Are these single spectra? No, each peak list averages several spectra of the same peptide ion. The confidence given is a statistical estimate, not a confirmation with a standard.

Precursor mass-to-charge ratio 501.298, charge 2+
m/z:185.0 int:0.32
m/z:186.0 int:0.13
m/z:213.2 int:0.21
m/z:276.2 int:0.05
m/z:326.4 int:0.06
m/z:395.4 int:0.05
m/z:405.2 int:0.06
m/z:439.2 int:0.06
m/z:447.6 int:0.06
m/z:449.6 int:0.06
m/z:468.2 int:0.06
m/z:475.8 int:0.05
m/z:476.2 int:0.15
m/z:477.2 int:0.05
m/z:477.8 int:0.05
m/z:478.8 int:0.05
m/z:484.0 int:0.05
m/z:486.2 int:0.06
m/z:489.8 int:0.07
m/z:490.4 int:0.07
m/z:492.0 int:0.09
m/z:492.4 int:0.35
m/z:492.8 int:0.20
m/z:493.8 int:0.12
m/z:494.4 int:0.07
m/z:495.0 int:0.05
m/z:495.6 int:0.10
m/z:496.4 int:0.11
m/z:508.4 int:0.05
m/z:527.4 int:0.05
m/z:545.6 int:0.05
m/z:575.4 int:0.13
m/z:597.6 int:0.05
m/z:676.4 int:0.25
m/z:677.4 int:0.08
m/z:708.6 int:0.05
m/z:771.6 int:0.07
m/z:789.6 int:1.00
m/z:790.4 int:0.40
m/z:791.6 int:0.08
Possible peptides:
* IVLTVAEEK (0.99)
Chemical formula: C45H80N10O15
Matched intensity: 67%
Stretches of unproven order: I1-V2, E8-K9
Assignments:
- 185.0: a2
- 213.2: b2
- 276.2: y2
- 326.4: b3
- 395.4: y7++
- 405.2: y3
- 476.2: y4
- 477.2: y4 M+1
- 492.4: precursor-H2O++
- 508.4: b5-H2O
- 575.4: y5
- 597.6: b6
- 676.4: y6
- 677.4: y6 M+1
- 708.6: b7-H2O
- 771.6: y7-H2O
- 789.6: y7
- 790.4: y7 M+1

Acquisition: This sample is of Danio rerio origin. Fragmentation type: CID. Fragment tolerance: 0.5 m/z.